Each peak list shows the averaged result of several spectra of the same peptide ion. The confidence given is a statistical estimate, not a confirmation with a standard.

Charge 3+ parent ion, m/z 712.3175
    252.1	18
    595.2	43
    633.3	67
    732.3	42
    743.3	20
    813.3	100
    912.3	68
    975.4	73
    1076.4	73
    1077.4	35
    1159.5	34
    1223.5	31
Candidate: HNLDDM[Oxidation]AVM[Oxidation]TGGEVISEER [highly likely]
Modified residues: oxidation on M6 and oxidation on M9
Formula: C85H139N25O35S2
Theoretical neutral mass: 2133.9307 Da
Cleavages seen: 8 of 18
Order not shown by the fragments: H1-N2, L3-D5, M6-A7, G11-E13, I15-R19
Assignments: 252.1 b2; 595.2 b5; 633.3 y5; 732.3 y6; 743.3 b14-NH3++ or b14-H2O++; 813.3 b7; 912.3 b8; 975.4 y9; 1076.4 y10; 1077.4 y10 M+1; 1223.5 y11

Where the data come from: The analysed material came from Zea mays. Fragmentation | HCD. MS2 resolution: low (0.5 m/z tolerance).